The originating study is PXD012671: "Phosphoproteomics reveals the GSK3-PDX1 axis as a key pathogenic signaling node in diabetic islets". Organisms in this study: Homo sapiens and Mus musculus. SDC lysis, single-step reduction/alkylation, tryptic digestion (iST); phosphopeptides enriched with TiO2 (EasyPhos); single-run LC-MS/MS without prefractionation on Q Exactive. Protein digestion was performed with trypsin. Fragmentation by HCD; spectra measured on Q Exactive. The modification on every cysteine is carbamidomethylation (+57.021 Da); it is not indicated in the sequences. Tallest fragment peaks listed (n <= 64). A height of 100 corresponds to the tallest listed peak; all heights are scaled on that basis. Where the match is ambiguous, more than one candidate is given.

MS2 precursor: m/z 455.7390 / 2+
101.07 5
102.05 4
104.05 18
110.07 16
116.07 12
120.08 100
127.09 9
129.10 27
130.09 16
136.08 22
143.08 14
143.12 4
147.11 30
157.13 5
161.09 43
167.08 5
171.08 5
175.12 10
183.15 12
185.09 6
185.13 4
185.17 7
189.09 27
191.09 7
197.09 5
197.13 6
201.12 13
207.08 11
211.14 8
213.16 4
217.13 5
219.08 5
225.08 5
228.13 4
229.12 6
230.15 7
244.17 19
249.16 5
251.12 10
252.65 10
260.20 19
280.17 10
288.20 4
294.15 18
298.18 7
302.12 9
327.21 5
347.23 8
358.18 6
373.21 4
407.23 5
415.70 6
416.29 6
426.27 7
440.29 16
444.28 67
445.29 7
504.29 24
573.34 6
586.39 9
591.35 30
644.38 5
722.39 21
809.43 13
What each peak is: 147.11 [y1] | 260.20 [y2] | 347.23 [y3] | 444.28 [y4] | 591.35 [y5] | 722.39 [y6] | 809.43 [y7] | 189.09 [b2] | 129.10 [y1-H2O] | 130.09 [y1-NH3] | 426.27 [y4-H2O] | 573.34 [y5-H2O] | 171.08 [b2-H2O] | 302.12 [b3-H2O] | 161.09 [a2] | 167.08 [internal-PS-H2O] | 185.09 [internal-PS] | 191.09 [internal-SM-CO] | 201.12 [internal-SL] | 219.08 [internal-SM] | 280.17 [internal-PSL-H2O] | 298.18 [internal-PSL] | 104.05 [imm. M] | 120.08 [imm. F]
Rank 1: TSMFPSLK - 99%
Chemical formula: C41H67N9O12S
Theoretical neutral mass: 909.4630 Da
Share of listed intensity explained: 59%
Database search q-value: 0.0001
Protein: Tubulin-specific chaperone E (TBCE, Q15813)
Species: Homo sapiens
Order not fixed by the main ion series: none